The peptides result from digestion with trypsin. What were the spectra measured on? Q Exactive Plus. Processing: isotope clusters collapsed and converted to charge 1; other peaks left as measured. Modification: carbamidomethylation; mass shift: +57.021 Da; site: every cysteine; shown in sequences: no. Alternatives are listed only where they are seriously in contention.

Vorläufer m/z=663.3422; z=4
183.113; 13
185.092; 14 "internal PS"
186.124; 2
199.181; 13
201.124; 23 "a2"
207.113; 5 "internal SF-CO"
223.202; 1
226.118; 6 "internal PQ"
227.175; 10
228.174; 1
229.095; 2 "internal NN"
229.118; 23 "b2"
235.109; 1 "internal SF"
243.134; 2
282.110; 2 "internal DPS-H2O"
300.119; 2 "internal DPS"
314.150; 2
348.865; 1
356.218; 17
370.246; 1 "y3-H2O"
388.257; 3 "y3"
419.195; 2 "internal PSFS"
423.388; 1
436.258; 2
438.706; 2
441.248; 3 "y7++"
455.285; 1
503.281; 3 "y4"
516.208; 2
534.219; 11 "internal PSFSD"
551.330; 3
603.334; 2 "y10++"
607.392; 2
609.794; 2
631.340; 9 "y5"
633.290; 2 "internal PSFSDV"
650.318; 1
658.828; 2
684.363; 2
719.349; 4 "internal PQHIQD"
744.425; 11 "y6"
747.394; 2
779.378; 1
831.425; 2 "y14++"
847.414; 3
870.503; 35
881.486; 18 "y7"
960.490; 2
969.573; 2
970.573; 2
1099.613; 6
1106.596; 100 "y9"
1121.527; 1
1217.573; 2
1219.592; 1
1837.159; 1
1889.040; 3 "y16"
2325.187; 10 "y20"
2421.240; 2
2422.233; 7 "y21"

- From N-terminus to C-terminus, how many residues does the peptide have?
  It has 23 residues.

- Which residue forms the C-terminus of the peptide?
  Lysine (K).

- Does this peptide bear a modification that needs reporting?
  No, there is none to report.

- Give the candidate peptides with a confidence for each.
  IDPSFSDVKDINNVPQHIQDQIK - secure, 99%

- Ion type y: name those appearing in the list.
  y3, y4, y5, y6, y7, y9, y10, y14, y16, y20 and y21.